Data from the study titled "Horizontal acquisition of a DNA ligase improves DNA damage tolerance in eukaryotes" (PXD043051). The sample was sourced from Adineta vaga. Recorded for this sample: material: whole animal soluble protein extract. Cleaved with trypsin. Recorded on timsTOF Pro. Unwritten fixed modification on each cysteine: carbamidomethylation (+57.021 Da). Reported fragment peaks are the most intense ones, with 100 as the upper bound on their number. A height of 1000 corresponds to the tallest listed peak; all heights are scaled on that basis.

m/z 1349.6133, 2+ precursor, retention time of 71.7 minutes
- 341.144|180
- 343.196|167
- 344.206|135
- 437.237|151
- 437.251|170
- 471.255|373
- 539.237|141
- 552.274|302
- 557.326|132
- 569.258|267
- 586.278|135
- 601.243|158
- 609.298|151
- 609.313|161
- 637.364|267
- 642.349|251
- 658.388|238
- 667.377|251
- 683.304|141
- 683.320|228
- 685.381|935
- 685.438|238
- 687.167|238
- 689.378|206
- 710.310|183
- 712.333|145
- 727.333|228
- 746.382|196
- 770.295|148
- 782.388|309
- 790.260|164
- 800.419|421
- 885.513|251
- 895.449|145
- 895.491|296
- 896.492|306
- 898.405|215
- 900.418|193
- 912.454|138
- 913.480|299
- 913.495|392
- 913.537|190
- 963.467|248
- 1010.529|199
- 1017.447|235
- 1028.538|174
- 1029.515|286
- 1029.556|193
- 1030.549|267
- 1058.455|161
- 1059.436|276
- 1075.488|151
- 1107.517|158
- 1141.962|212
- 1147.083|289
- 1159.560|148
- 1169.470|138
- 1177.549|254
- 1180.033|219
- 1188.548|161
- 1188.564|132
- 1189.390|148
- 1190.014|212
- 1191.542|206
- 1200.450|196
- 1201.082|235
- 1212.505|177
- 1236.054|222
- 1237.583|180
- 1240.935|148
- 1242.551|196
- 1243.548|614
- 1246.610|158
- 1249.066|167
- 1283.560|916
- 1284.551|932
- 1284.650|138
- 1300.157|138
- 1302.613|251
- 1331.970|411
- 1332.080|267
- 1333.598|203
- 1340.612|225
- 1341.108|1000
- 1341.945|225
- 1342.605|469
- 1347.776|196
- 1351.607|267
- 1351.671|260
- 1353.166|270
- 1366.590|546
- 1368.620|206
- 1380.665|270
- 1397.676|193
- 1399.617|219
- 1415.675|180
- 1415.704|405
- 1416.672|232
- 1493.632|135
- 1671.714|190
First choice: TIQQTLDIDCNLPQCNTMDYVR
Est. probability: 0.99
Mods: only the fixed ones
Monoisotopic mass: 2697.2197 Da
Matched intensity: 33%
Measured neutral mass: 2697.212 Da
Order not shown by the fragments: T1-I2, T5-L6, P13-Q14, N16-T17, Y20-R22
Interpreted peaks: 343.20 -> b3, 437.25 -> y3, 471.26 -> b4, 552.27 -> y4, 601.24 -> internal PQCNT, 667.38 -> b6-H2O, 683.32 -> y5, 685.38 -> b6, 800.42 -> b7, 895.49 -> b8-H2O, 896.49 -> b8-H2O 13C, 898.41 -> y7, 913.50 -> b8, 1010.53 -> b9-H2O, 1028.54 -> b9, 1058.46 -> y8, 1169.47 -> y9-NH3, 1188.56 -> b10, 1242.55 -> y20++, 1283.56 -> y10, 1302.61 -> b11, 1340.61 -> parent-H2O++, 1341.11 -> parent-NH3++, 1397.68 -> b12-H2O, 1415.68 -> b12, 1416.67 -> b12 13C, 1493.63 -> y12-NH3